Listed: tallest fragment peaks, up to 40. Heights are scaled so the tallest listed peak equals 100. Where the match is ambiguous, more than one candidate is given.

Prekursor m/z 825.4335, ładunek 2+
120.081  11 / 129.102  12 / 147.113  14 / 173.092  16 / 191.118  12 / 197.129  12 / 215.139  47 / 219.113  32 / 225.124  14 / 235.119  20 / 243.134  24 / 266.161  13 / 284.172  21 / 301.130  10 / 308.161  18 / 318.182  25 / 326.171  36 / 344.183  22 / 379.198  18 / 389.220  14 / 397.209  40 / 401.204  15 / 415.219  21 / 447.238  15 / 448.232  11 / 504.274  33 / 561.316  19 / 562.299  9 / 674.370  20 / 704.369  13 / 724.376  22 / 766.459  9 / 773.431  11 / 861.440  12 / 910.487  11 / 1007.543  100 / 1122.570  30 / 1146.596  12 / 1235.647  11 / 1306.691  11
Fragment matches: y1 at 147.113, y2 at 284.172, y3 at 447.238, y6 at 773.431, y7 at 910.487, y8 at 1007.543, y8 2+ at 504.274, y9 at 1122.570, y10 at 1235.647, y11 at 1306.691, y12 2+ at 704.369, b2 at 243.134, b3 at 344.183, b4 at 415.219, y1-H2O at 129.102, y2-H2O at 266.161, b2-H2O at 225.124, b3-H2O at 326.171, b4-H2O at 397.209, a2 at 215.139, int(TA) at 173.092, int(PH) at 235.119, int(YH) at 301.130, int(TAID) at 401.204, int(PHVN) at 448.232, int(PHVNI) at 561.316, int(PHVNIY) at 724.376
Possible peptides:
#1 ELTAIDPHVNIYHK [0.90]
Chemical formula: C75H116N20O22; Precursor error: -2.9 ppm; Intensity explained: 75%; Bond coverage: 10 of 13; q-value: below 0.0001; Neutral mass: 1648.852 Da
Probably mixed in: AFVAIGDHAGHVGLGVK (2+), giving b2 at 219.113, b3 at 318.182, b4 at 389.220, y8 at 766.459, y12 at 1146.596

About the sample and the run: Proteolytic enzyme: trypsin. Ions fragmented via HCD.